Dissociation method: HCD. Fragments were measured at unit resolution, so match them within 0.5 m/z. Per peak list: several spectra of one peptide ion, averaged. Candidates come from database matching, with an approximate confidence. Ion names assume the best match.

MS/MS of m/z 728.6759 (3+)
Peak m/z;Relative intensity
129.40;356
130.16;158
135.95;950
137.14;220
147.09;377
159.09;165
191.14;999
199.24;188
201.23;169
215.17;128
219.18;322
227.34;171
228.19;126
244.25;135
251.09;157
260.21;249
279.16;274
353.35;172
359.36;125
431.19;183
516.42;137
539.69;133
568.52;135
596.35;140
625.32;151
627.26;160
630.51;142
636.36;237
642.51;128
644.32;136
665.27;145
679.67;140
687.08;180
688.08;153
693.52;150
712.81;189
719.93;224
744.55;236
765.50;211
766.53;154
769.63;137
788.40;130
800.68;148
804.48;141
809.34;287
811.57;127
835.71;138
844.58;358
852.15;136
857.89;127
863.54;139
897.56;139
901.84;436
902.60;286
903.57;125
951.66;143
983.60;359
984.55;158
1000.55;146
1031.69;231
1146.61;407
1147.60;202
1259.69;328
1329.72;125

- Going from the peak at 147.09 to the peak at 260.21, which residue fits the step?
  The step is 113.12; leucine or isoleucine (L/I) has residue mass 113.08 and matches it.

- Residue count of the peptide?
  A total of 18 residues.

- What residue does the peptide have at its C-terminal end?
  K, that is, lysine.

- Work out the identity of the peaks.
  y1 +K: 147.09
y2 +L: 260.21
y3 +V: 359.36
y5 +YN: 636.36
y6 +E: 765.50
y8 +EH: 1031.69
y8^2+: 516.42
y9 +D: 1146.61
y10 +L: 1259.69
y10^2+: 630.51
y11^2+ +L: 687.08
y12^2+ +D: 744.55
y13^3+ +E: 539.69
y14^2+ +A: 844.58
y15^2+ +D: 901.84
y16^2+ +Y: 983.60
b2 +AF: 219.18
b2-18: 201.23
a2: 191.14
imm(Y): 135.95
y9 M+1: 1147.60

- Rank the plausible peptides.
  AFYDAEDLLDEHEYNVLK (prob. 99%)

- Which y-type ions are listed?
  y1, y2, y3, y5, y6, y8, y9, y10, y11, y12, y13, y14, y15 and y16.